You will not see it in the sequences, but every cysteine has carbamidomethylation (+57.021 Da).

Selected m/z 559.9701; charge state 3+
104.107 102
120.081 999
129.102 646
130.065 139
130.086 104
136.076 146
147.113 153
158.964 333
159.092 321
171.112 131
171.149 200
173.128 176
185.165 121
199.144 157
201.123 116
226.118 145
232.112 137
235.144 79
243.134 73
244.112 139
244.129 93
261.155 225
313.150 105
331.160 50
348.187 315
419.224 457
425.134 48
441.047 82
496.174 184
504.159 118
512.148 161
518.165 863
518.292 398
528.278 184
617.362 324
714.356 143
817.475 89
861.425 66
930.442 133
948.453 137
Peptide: KLNGDWFSIVVASNK (99%)
Mods: none | Elemental formula: C77H120N20O22 | Error: -0.1 ppm | Explained intensity: 65% | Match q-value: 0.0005 | Specificity: one end was not made by the enzyme
Matched peaks: 147.113 = y1, 261.155 = y2, 348.187 = y3, 419.224 = y4, 518.292 = y5, 617.362 = y6, 817.475 = y8, 528.278 = b5, 714.356 = b6, 861.425 = b7, 948.453 = b8, 129.102 = y1-H2O, 130.086 = y1-NH3, 244.129 = y2-NH3, 331.160 = y3-NH3, 930.442 = b8-H2O, 171.112 = int(VA), 171.149 = int(VV-CO), 173.128 = int(SI-CO), 199.144 = int(VV), 201.123 = int(SI), 120.081 = imm F, 159.092 = imm W

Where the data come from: This one is from Rattus norvegicus. The study defines the protein composition of scent marks deposited by female rats and compares it with voided urine and clitoral gland extracts to identify the tissue origin of scent proteins. Samples come from Brown Norway and Wistar Han laboratory females and from wild-caught females, and were analysed by label-free quantitative proteomics. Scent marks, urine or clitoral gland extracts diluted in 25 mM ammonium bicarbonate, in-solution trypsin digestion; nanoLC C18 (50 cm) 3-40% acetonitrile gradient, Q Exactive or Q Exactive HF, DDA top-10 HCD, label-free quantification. Sample details: method: nanoLC-MS/MS, data-dependent acquisition, label-free. The peptides come from proteins digested with trypsin.